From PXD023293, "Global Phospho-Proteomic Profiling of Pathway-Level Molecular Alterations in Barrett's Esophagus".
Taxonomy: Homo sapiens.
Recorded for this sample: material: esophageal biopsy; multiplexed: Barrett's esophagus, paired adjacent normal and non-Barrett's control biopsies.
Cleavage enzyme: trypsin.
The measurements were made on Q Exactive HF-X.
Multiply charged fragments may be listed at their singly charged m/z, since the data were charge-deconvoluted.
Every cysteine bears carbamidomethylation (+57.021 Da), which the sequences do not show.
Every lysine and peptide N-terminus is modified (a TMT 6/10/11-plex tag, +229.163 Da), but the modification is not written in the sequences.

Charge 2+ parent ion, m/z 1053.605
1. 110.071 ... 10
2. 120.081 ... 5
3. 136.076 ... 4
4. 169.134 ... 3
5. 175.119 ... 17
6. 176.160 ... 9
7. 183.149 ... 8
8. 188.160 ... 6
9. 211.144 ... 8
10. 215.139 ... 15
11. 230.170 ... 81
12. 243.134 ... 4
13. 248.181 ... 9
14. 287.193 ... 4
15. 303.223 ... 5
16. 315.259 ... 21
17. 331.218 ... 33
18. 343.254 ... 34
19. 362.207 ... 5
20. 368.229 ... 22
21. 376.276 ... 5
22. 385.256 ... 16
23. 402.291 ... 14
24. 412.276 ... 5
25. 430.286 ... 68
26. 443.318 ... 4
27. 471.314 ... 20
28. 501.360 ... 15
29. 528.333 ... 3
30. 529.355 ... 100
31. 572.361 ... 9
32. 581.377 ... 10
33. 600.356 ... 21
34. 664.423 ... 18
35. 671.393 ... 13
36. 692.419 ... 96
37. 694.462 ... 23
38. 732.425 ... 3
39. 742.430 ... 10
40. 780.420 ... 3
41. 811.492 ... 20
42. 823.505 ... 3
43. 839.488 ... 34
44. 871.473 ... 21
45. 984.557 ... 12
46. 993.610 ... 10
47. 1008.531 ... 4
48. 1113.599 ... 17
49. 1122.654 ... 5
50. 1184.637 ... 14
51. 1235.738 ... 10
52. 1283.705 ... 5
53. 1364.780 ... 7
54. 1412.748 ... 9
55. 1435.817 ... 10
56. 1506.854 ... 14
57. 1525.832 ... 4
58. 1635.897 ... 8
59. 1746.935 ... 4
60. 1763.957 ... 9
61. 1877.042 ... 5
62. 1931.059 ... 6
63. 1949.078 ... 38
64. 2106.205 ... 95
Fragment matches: 175.12 -> y(1) +R, 385.26 -> y(3) +PI, 581.38 -> y(5) +PV, 694.46 -> y(6) +L, 823.51 -> y(7) +E, 993.61 -> y(9) +AV, 1122.65 -> y(10) +E, 1235.74 -> y(11) +L, 1364.78 -> y(12) +E, 1435.82 -> y(13) +A, 1506.85 -> y(14) +A, 1635.90 -> y(15) +E, 1763.96 -> y(16) +Q, 343.25 -> b(1) +L, 471.31 -> b(2) +Q, 600.36 -> b(3) +E, 671.39 -> b(4) +A, 742.43 -> b(5) +A, 871.47 -> b(6) +E, 984.56 -> b(7) +L, 1113.60 -> b(8) +E, 1184.64 -> b(9) +A, 1283.71 -> b(10) +V, 1412.75 -> b(11) +E, 1525.83 -> b(12) +L, 368.23 -> y(3)-NH3, 1746.94 -> y(16)-NH3, 315.26 -> a(1), 443.32 -> a(2), 572.36 -> a(3), 2106.21 -> prec, 230.17 -> cleaved tag
Rank 1: LQEAAELEAVELPVPIR - confident
Mods: only the fixed ones; Molecular formula: C92[13C]4H161N22[15N]O29; Matched intensity: 50%; Bonds covered: 14 of 16; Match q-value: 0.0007; Protein match: Band 3 anion transport protein (SLC4A1, P02730); Species: Homo sapiens; Order not shown by the fragments: P13-V14, P15-I16